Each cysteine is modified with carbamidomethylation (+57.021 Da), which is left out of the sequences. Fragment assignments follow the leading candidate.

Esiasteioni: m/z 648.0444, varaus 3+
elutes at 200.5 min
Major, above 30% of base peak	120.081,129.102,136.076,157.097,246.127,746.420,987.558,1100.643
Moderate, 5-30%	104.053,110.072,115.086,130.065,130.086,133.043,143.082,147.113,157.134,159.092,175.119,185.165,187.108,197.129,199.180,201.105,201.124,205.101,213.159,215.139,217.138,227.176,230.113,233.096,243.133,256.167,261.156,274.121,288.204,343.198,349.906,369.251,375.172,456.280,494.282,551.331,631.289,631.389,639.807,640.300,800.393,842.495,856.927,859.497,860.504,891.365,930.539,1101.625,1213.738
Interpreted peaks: 133.04 -> a1 | 175.12 -> y1 | 197.13 -> internal-IT-H2O | 199.18 -> internal-LL-CO | 201.12 -> internal-SI | 215.14 -> internal-IT | 227.18 -> internal-LL | 230.11 -> internal-TQ | 246.13 -> a2 | 274.12 -> b2 | 343.20 -> internal-ITQ | 375.17 -> b3 | 456.28 -> internal-ITQL | 494.28 -> y9^2 | 631.39 -> y5 | 746.42 -> y6 | 842.50 -> b7 | 859.50 -> y7 | 860.50 -> y7 13C | 930.54 -> y8 | 987.56 -> y9 | 1100.64 -> y10 | 1213.74 -> y11
Best match: CITQLLLLGAIDSIQKR (confidence 99%)
Modifications: only the fixed ones
Molecular formula: C85H152N24O25S
Calculated monoisotopic mass: 1941.1081 Da
Precursor error: +1.7 ppm
Matched intensity: 55%
Observed mass: 1941.111 Da
Stretches of unproven order: C1-I2, Q4-L6, S13-K16

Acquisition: The enzyme used for digestion was trypsin. Data were collected on Q Exactive.